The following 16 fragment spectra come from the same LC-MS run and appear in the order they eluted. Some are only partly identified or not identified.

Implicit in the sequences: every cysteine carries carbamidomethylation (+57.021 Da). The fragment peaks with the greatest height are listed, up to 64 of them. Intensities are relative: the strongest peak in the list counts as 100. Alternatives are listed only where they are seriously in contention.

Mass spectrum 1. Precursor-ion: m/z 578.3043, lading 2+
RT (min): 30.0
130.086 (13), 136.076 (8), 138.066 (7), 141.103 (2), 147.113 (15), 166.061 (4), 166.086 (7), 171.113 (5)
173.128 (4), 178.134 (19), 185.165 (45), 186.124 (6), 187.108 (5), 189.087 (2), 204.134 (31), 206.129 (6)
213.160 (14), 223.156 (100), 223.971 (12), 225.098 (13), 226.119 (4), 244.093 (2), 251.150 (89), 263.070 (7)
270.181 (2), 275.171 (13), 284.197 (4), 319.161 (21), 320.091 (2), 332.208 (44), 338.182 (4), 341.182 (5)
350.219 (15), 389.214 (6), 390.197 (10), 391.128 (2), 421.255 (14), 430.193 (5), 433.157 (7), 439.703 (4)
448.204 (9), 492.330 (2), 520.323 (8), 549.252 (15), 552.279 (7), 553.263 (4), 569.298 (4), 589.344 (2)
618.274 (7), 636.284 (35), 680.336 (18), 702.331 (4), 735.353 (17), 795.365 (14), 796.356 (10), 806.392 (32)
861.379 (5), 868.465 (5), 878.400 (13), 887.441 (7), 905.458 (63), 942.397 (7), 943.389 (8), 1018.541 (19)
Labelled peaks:
130.086	y1-NH3
147.113	y1
171.113	int VA
185.165	int LV-CO
186.124	y2-H2O
187.108	y2-NH3
189.087	int ST
204.134	y2
213.160	int LV
223.156	a2
251.150	b2
270.181	int VAV
284.197	int LVA
319.161	y3
332.208	b3-H2O
350.219	b3
421.255	b4
430.193	y4-H2O
433.157	int STED
448.204	y4
492.330	a5
520.323	b5
549.252	y5
569.298	p-H2O^2
589.344	b6-H2O
618.274	y6-H2O
636.284	y6
735.353	y7
806.392	y8
887.441	y9-H2O
905.458	y9
1018.541	y10
Best candidate: HLVAVSTEDGK
Estimated probability: 99%
Other possibilities: none in contention
PTMs: none
Formula: C49H82N14O18
Precursor error: +0.8 ppm
Backbone bonds with an ion: 10 of 10
Protein: Ras-related protein RABA1b (KK1_026774, A0A151S950)
Protein's organism: Cajanus cajan

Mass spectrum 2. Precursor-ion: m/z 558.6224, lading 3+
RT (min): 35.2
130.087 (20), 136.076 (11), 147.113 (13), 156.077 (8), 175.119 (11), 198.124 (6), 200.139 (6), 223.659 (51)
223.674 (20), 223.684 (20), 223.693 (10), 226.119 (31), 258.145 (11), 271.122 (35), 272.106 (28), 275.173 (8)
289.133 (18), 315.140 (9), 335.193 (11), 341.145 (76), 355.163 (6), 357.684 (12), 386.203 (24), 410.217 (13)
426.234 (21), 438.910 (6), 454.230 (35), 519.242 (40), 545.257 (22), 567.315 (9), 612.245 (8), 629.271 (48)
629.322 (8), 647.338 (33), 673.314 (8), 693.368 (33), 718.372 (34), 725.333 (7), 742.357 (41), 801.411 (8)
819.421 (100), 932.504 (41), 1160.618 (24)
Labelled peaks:
130.087	y1-NH3
147.113	y1
198.124	int PQ-CO
200.139	int AK
226.119	int PQ
258.145	y2-NH3
271.122	b2-H2O
272.106	b2-NH3
275.173	y2
289.133	b2
315.140	b5^2
341.145	int PQD
386.203	y3-H2O
410.217	y7^2
454.230	int PQDI
519.242	y4
567.315	int PQDII
612.245	b5-NH3
629.271	b5
629.322	y5-H2O
647.338	y5
693.368	y12^2
718.372	y6
725.333	b6-NH3
742.357	b6
801.411	y7-H2O
819.421	y7
932.504	y8
1160.618	y10
Best candidate: CKPQDIITAKDEQK
Estimated probability: 99%
Other possibilities: none in contention
PTMs: only the fixed ones
Formula: C70H120N20O25S
Precursor error: -0.0 ppm
Backbone bonds with an ion: 10 of 13
Protein: Small ribosomal subunit protein uS4c (rps4, A0A151S242)
Protein's organism: Cajanus cajan

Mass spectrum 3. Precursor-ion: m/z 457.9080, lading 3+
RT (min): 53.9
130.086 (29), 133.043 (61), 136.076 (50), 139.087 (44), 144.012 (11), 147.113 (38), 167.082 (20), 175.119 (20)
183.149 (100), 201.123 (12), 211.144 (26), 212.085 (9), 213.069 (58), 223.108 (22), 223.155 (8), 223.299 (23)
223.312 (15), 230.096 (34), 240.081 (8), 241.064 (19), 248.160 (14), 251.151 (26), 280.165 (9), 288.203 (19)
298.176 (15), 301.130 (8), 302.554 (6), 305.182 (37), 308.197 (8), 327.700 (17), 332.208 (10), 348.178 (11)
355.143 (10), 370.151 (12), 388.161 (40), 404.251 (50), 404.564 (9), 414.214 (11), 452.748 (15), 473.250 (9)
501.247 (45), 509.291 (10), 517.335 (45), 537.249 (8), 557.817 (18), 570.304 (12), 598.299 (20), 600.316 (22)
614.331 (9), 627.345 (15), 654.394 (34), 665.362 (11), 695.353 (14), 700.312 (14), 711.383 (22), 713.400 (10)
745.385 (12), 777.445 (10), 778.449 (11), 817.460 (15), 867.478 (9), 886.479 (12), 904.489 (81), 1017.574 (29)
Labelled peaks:
130.086	y1-NH3
133.043	a1
136.076	imm. Y
147.113	y1
183.149	int PI-CO
201.123	int IS
211.144	int PI
223.155	int HL-CO
230.096	a2
240.081	b2-H2O
248.160	y2
251.151	int HL
280.165	int PIS-H2O
298.176	int PIS
301.130	int YH
305.182	y3
308.197	int PPI
327.700	y6^2
355.143	b3
370.151	int SYH-H2O
388.161	int SYH
404.251	y4
404.564	y11^3
414.214	int YHL
452.748	y8^2
501.247	int ISYH
509.291	y9^2
517.335	y5
537.249	b5-H2O
557.817	y10^2
598.299	int PISYH
654.394	y6
695.353	int PPISYH
700.312	b6-H2O
711.383	int PISYHL
817.460	y7
886.479	y8-H2O
904.489	y8
1017.574	y9
Best candidate: CPPISYHLVGTK
Estimated probability: 99%
Other possibilities: none in contention
PTMs: only the fixed ones
Formula: C62H98N16O17S
Precursor error: +0.4 ppm
Backbone bonds with an ion: 11 of 11
Protein: Glutathione synthetase (KK1_010506, A0A151TW22)
Protein's organism: Cajanus cajan

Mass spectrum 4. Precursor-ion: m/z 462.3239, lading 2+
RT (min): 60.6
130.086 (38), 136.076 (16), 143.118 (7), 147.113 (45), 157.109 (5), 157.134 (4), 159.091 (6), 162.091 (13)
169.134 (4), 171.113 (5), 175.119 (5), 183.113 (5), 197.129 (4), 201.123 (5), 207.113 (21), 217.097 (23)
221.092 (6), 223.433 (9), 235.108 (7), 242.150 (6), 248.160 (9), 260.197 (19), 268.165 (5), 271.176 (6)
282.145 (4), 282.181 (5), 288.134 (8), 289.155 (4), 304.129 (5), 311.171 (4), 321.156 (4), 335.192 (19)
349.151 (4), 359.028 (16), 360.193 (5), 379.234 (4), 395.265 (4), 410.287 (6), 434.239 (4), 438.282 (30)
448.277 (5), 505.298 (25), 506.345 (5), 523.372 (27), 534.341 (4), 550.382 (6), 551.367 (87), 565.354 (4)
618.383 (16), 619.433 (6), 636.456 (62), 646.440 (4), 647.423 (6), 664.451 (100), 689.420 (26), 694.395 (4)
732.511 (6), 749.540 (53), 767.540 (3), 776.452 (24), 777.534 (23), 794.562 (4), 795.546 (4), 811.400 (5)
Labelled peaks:
130.086	y1-NH3
147.113	y1
260.197	y2
282.181	int PAL
395.265	int PALI
410.287	a4
438.282	b4
523.372	a5
534.341	b5-NH3
551.367	b5
636.456	a6
646.440	b6-H2O
647.423	b6-NH3
664.451	b6
749.540	a7
767.540	y7
777.534	b7
Best candidate: RPALILLK
Estimated probability: 50%
Other possibilities: RPALILIK, 50%
These differ only by I and L, which have the same mass.

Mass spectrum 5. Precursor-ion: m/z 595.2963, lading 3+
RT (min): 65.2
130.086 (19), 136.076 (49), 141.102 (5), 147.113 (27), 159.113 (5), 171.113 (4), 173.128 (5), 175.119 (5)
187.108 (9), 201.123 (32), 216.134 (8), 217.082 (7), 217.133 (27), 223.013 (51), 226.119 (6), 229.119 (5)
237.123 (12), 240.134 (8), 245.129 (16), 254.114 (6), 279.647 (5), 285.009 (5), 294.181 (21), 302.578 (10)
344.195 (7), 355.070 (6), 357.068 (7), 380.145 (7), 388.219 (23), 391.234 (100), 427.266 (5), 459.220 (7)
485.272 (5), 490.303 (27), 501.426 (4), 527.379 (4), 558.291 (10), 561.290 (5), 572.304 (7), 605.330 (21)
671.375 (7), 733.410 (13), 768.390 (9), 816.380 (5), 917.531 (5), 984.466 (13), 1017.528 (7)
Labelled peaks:
130.086	y1-NH3
136.076	imm. Y
147.113	y1
159.113	a2
187.108	b2
201.123	int DL-CO
216.134	int SK
217.082	int DT
217.133	int PF-CO
229.119	int DL
245.129	int PF
279.647	b5^2
294.181	y2
344.195	int SKQ
380.145	int DTY
391.234	y3
459.220	int SKQD
485.272	int KQDL
490.303	y4
558.291	b5
605.330	y5
671.375	b6
768.390	y6
984.466	y8
Best candidate: VSKQDLEDTYDVPFK
Estimated probability: 99%
Other possibilities: none in contention
PTMs: none
Formula: C80H122N18O28
Precursor error: -0.3 ppm
Backbone bonds with an ion: 10 of 14
Protein: Beta-D-xylosidase 1 (KK1_031084, A0A151RXL7)
Protein's organism: Cajanus cajan

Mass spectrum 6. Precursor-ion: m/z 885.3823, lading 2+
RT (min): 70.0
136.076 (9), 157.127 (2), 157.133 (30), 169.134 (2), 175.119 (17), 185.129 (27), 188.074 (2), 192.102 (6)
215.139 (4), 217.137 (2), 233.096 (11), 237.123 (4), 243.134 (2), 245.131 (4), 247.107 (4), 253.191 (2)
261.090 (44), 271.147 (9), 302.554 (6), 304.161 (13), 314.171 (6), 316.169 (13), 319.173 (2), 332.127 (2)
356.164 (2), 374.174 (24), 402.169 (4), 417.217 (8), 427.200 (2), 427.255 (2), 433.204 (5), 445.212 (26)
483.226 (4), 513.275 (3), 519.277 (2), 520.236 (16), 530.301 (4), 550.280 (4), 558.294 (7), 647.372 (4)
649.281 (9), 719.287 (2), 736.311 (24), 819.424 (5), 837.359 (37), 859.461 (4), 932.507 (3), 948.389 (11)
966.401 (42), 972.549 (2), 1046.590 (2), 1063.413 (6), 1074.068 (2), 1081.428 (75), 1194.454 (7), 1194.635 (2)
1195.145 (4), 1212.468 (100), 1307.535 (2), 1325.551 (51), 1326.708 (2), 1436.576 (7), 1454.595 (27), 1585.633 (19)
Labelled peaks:
157.133	a2
175.119	y1
185.129	b2
215.139	int EL-CO
217.137	int IM-CO
233.096	int ME-CO
243.134	int EL
245.131	int IM
261.090	int ME
304.161	y2
316.169	b3
356.164	int IME-H2O
374.174	int IME
417.217	a4
427.200	b4-H2O
433.204	y3
445.212	b4
520.236	y4
530.301	a5
558.294	b5
649.281	y5
719.287	y6-NH3
736.311	y6
837.359	y7
948.389	y8-H2O
966.401	y8
1063.413	y9-H2O
1081.428	y9
1194.454	y10-H2O
1212.468	y10
1307.535	y11-H2O
1325.551	y11
1436.576	y12-H2O
1454.595	y12
1585.633	y13
Best candidate: AIMELMDETSESEER
Estimated probability: 99%
Other possibilities: none in contention
PTMs: none
Formula: C70H116N18O31S2
Precursor error: +0.3 ppm
Backbone bonds with an ion: 13 of 14
Protein: Cytokinin-O-glucosyltransferase 3 (KK1_010237, A0A151TVH1)
Protein's organism: Cajanus cajan

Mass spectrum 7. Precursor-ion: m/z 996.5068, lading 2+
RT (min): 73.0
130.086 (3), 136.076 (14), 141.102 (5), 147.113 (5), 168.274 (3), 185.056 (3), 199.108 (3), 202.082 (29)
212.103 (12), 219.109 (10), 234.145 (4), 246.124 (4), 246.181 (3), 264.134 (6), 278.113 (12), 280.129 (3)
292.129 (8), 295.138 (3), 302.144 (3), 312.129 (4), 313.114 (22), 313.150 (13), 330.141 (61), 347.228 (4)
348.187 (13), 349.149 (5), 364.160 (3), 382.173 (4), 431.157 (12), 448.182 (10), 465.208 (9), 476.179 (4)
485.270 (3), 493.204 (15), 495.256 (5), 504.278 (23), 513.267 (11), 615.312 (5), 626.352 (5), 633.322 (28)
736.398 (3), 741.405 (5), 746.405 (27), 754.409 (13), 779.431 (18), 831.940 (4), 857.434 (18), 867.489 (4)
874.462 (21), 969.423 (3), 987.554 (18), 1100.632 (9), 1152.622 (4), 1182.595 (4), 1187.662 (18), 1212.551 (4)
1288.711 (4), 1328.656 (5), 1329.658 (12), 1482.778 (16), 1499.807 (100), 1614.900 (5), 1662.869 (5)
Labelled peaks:
130.086	y1-NH3
136.076	imm. Y
147.113	y1
185.056	b2-NH3
202.082	b2
212.103	int PN
234.145	y2
264.134	int QY-CO
292.129	int QY
295.138	int PNT-H2O
302.144	a3
312.129	b3-H2O
313.114	b3-NH3
313.150	int PNT
330.141	b3
348.187	y3
465.208	a4
476.179	b4-NH3
485.270	y9-H2O^2
493.204	b4
504.278	y5
513.267	int PNTSL
615.312	y6-H2O
626.352	int PNTSLI
633.322	y6
741.405	y14-H2O^2
746.405	y7
831.940	y15^2
857.434	y8-NH3
874.462	y8
987.554	y9
1100.632	y10
1187.662	y11
1288.711	y12
1482.778	y14-NH3
1499.807	y14
1662.869	y15
Best candidate: SNQYPNTSLIQIEGVNSK
Estimated probability: 99%
Other possibilities: none in contention
PTMs: none
Formula: C85H138N24O31
Precursor error: +1.5 ppm
Backbone bonds with an ion: 14 of 17

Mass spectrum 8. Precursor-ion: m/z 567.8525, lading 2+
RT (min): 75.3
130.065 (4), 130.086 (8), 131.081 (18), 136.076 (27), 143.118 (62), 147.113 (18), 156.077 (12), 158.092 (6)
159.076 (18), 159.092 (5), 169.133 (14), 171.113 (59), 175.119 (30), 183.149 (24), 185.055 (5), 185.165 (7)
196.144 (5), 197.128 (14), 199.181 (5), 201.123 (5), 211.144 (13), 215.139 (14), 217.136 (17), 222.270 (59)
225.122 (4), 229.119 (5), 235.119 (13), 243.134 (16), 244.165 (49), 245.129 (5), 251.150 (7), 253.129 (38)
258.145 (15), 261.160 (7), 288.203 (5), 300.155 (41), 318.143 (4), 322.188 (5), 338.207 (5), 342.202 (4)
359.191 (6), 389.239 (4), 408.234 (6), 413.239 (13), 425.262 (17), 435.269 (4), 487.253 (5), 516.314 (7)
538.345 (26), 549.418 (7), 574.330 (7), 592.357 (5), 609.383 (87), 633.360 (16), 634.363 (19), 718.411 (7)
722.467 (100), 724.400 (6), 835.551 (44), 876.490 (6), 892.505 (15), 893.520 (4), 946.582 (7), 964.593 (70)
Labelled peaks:
143.118	a2
158.092	y1-NH3
171.113	b2
175.119	y1
201.123	int VE-CO
215.139	int EL-CO
225.122	int EL-H2O
229.119	int VE
243.134	int EL
251.150	int IH
288.203	y2
300.155	b3
322.188	int AIH
342.202	int VEL
408.234	y3-NH3
413.239	b4
425.262	y3
435.269	int IAIH
538.345	y4
592.357	y5-NH3
609.383	y5
722.467	y6
835.551	y7
946.582	y8-H2O
964.593	y8
Best candidate: AVELIAIHLR
Estimated probability: 99%
Other possibilities: none in contention
PTMs: none
Formula: C52H91N15O13
Precursor error: -1.4 ppm
Backbone bonds with an ion: 8 of 9
Protein: Poly(RC)-binding protein 1 (KK1_029074, A0A151S3A0)
Protein's organism: Cajanus cajan

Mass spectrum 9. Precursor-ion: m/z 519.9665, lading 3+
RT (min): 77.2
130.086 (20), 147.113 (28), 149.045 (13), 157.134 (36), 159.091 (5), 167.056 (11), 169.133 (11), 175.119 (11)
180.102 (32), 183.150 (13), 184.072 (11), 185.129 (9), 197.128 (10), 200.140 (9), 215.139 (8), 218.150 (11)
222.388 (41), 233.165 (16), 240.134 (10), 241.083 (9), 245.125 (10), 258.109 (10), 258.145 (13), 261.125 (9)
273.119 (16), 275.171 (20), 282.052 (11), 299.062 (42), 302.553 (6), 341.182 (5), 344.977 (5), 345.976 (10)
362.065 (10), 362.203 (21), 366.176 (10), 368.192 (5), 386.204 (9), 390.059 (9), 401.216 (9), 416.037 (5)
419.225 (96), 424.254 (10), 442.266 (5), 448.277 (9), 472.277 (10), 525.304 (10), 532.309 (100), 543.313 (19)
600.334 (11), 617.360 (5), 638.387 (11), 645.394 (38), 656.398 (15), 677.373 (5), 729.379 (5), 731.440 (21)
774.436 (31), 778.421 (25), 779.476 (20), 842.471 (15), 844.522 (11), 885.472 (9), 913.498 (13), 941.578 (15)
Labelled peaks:
130.086	y1-NH3
147.113	y1
157.134	a2
185.129	b2
197.128	int TL-H2O
200.140	y2-H2O
215.139	int TL
218.150	y2
258.109	int QE
258.145	y3-NH3
273.119	int GSGA
275.171	y3
362.203	y4
401.216	y5-H2O
419.225	y5
424.254	b4-H2O
442.266	b4
472.277	int LKET
525.304	b5-H2O
532.309	y6
543.313	b5
638.387	b6-H2O
645.394	y7
656.398	b6
774.436	y8
885.472	y9-NH3
913.498	b8
Best candidate: ALKETLQEIIGSGAK
Estimated probability: 99%
Other possibilities: none in contention
PTMs: none
Formula: C68H120N18O23
Precursor error: +0.2 ppm
Backbone bonds with an ion: 12 of 14
Protein: ATP synthase subunit O, mitochondrial (KK1_029483, A0A151S217)
Protein's organism: Cajanus cajan

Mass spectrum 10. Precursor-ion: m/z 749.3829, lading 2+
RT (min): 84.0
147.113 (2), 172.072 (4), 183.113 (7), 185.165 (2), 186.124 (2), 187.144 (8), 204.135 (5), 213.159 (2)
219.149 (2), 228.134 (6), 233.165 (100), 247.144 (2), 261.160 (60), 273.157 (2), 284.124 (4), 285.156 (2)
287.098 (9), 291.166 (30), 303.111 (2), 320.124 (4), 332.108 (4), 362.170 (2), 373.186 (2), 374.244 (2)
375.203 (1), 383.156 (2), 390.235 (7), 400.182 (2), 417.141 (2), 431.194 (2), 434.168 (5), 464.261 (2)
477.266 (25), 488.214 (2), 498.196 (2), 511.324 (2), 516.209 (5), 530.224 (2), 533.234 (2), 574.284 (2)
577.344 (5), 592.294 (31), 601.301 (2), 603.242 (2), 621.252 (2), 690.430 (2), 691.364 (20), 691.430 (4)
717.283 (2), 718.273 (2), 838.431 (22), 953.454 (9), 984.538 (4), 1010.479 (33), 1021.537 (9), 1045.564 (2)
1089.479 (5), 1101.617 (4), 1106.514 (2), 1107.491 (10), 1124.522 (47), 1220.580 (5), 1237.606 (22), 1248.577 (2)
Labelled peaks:
147.113	y1
172.072	int NG
186.124	y2-H2O
204.135	y2
219.149	int FV-CO
228.134	int IN
233.165	a2
247.144	int FV
261.160	b2
273.157	y3-H2O
285.156	int ING
287.098	int NGD
291.166	y3
320.124	int GDF
362.170	int DFV
374.244	b3
375.203	int FIN
390.235	y4
400.182	int INGD
434.168	int NGDF
477.266	y5
574.284	y6-H2O
592.294	y6
691.364	y7
838.431	y8
953.454	y9
1010.479	y10
1106.514	y11-H2O
1107.491	y11-NH3
1124.522	y11
1220.580	y12-NH3
1237.606	y12
Best candidate: LFINGDFVDSVSGK
Estimated probability: 99%
Other possibilities: none in contention
PTMs: none
Formula: C68H104N16O22
Precursor error: +0.1 ppm
Backbone bonds with an ion: 12 of 13
Protein: Aldehyde dehydrogenase 1 (KK1_016102, A0A151T3I7)
Protein's organism: Cajanus cajan

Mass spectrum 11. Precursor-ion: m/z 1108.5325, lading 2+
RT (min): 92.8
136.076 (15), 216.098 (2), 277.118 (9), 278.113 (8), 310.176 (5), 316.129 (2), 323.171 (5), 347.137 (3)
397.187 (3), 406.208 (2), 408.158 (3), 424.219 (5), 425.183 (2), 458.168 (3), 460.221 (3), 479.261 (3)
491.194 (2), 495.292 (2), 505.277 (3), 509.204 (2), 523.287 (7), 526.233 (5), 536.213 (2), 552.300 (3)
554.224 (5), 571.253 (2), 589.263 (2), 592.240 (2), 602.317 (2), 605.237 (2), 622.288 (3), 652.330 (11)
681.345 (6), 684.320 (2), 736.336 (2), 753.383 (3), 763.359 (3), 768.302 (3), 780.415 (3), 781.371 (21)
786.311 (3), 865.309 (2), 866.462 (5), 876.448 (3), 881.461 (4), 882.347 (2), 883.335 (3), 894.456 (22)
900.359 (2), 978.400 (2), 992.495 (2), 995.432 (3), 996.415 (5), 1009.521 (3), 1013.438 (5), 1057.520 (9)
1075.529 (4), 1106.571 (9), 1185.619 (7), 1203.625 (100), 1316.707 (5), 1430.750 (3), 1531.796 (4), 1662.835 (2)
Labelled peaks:
136.076	imm. Y
216.098	int TN
277.118	int FE
278.113	b3
310.176	y2
323.171	int PPQ
347.137	int MTN
397.187	a4
408.158	int FEM
424.219	int PPQT
425.183	b4
460.221	int MTNI
509.204	int FEMT
523.287	int PPQTV
526.233	a5
536.213	b5-H2O
552.300	y4
554.224	b5
602.317	y10^2
652.330	int PPQTVE
681.345	y5
684.320	int PQTVEE
768.302	b7-H2O
780.415	y6
786.311	b7
881.461	y7
882.347	b8-H2O
883.335	b8-NH3
900.359	b8
992.495	y8-NH3
995.432	b9-H2O
996.415	b9-NH3
1009.521	y8
1013.438	b9
1106.571	y9
1185.619	y10-H2O
1203.625	y10
1316.707	y11
1430.750	y12
1531.796	y13
1662.835	y14
Best candidate: GGYFEMTNIPPQTVEEIYK
Estimated probability: 99%
Other possibilities: none in contention
PTMs: none
Formula: C101H150N22O32S
Precursor error: -0.1 ppm
Backbone bonds with an ion: 14 of 18
Protein: Alanine aminotransferase 2 (KK1_012566, A0A151TGW4)
Protein's organism: Cajanus cajan

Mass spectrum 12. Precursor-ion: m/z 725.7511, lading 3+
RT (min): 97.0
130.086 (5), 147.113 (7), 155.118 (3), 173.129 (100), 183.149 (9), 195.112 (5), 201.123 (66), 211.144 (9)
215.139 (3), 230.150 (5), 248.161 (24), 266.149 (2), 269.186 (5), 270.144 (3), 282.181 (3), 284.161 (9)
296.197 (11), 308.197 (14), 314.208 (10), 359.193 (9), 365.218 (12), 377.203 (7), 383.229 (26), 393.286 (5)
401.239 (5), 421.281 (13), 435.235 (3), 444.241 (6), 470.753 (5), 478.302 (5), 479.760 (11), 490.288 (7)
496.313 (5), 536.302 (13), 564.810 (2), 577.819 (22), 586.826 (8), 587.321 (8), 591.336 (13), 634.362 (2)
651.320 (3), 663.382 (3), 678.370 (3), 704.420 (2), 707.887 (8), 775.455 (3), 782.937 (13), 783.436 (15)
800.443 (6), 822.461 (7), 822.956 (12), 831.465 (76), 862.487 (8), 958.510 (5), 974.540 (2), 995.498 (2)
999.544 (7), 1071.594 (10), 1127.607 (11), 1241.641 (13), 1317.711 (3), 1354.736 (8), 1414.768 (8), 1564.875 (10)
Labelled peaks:
130.086	y1-NH3
147.113	y1
173.129	a2
183.149	int LP-CO
195.112	int PP
201.123	b2
211.144	int LP
215.139	int IT
230.150	y2-H2O
248.161	y2
296.197	b3-H2O
308.197	int LPP
314.208	b3
359.193	y3-H2O
377.203	y3
383.229	b4-H2O
401.239	b4
421.281	int LPPI
490.288	y4
496.313	b5-H2O
591.336	y5
704.420	y6
775.455	y7
782.937	y15^2
783.436	y15^2 13C
822.461	y16-H2O^2
822.956	y16-NH3^2
831.465	y16^2
862.487	y8
999.544	y9
1127.607	y11
1241.641	y12
1354.736	y13
1564.875	y15
Best candidate: TVLSLPPIINGAHSAITLETK
Estimated probability: 99%
Other possibilities: none in contention
PTMs: none
Formula: C98H167N25O30
Precursor error: +0.2 ppm
Backbone bonds with an ion: 17 of 20
Protein: phenylalanine--tRNA ligase (KK1_002997, A0A151SPI4)
Protein's organism: Cajanus cajan

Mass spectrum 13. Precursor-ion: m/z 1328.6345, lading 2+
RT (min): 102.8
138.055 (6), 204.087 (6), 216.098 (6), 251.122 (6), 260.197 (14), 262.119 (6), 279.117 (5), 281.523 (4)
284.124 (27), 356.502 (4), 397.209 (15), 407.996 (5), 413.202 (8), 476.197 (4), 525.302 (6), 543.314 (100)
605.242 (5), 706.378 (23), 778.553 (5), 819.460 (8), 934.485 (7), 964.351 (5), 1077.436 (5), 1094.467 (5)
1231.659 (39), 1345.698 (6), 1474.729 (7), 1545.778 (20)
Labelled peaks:
216.098	int NT
251.122	a2
260.197	y2
262.119	int FN
279.117	b2
284.124	int PAD
397.209	int PADL
413.202	int PSLD
476.197	b4-H2O
525.302	y5-H2O
543.314	y5
605.242	b5-H2O
706.378	y6
819.460	y7
934.485	y8
1094.467	b9-NH3
1231.659	y11
1345.698	y12
1474.729	y13
1545.778	y14
Best candidate: MFNTEFNNIAENPSLDLYPADLK
Estimated probability: 90%
Other possibilities: none in contention
PTMs: none
Formula: C119H178N28O39S
Precursor error: +0.7 ppm
Backbone bonds with an ion: 10 of 22
Protein: Uncharacterized protein yqjG (KK1_014332, A0A151SVU0)
Protein's organism: Cajanus cajan

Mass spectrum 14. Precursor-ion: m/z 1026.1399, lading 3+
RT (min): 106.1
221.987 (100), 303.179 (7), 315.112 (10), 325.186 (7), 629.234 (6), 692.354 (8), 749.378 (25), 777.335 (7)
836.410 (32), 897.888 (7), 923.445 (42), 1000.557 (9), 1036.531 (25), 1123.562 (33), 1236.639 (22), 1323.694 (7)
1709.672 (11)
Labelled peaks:
315.112	b3
692.354	y7
749.378	y8
836.410	y9
923.445	y10
1036.531	y11
1123.562	y12
1236.639	y13
1709.672	b16-H2O
Best candidate: GPCPNCGTENTSFFGTILSISSGGSTNSVK
Estimated probability: 90%
Other possibilities: none in contention
PTMs: only the fixed ones
Formula: C128H202N36O48S2
Precursor error: +2.1 ppm
Backbone bonds with an ion: 8 of 29
Protein: PGR5-like protein 1A, chloroplastic (KK1_002704, A0A151SNV3)
Protein's organism: Cajanus cajan

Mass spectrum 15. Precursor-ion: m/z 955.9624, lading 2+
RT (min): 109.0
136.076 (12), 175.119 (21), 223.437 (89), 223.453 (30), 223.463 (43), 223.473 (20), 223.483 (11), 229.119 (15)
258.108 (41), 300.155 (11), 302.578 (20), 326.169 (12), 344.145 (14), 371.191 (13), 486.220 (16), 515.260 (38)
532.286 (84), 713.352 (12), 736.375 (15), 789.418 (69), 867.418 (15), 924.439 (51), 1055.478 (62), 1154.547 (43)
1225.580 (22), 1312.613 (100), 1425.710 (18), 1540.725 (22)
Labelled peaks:
136.076	imm. Y
175.119	y1
229.119	int DL
258.108	b3
300.155	int ADL
344.145	int DLD
371.191	b4
486.220	b5
515.260	y4-NH3
532.286	y4
713.352	y13^2
736.375	y6
867.418	y7
924.439	y8
1055.478	y9
1154.547	y10
1225.580	y11
1312.613	y12
1425.710	y13
1540.725	y14
Best candidate: AADLDISAVMGMGFPPYR
Estimated probability: 99%
Other possibilities: none in contention
PTMs: none
Formula: C85H131N21O25S2
Precursor error: +1.9 ppm
Backbone bonds with an ion: 12 of 17
Protein: Glyoxysomal fatty acid beta-oxidation multifunctional protein MFP-a (KK1_004404, A0A151STI5)
Protein's organism: Cajanus cajan

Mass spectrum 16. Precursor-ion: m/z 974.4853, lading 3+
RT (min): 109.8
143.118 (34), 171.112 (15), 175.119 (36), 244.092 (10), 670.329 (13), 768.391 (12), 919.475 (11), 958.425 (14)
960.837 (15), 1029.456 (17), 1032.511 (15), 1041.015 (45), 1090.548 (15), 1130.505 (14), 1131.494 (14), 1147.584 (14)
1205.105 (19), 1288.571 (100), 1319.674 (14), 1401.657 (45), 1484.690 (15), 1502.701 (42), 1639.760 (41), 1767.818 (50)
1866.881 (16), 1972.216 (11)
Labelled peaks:
143.118	a2
171.112	b2
175.119	y1
244.092	int QD
670.329	y5
958.425	y7
1029.456	y8
1041.015	y19^2
1090.548	y20^2
1130.505	y9
1288.571	y11
1401.657	y12
1484.690	y13-H2O
1502.701	y13
1639.760	y14
1767.818	y16
1866.881	y17
Best candidate: GLNTQDLVTLVGAHTIGTTACQFFSNR
Estimated probability: 90%
Other possibilities: none in contention
PTMs: only the fixed ones
Formula: C126H201N37O41S
Precursor error: -5.5 ppm
Backbone bonds with an ion: 14 of 26
Protein: peroxidase (KK1_022957, A0A151T0G0)
Protein's organism: Cajanus cajan

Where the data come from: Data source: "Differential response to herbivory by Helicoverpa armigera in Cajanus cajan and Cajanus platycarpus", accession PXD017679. The analysed material came from Cajanus cajan. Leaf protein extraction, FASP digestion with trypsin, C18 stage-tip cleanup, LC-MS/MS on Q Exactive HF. Proteins were digested with trypsin. Tandem mass spectra were obtained on Q Exactive HF.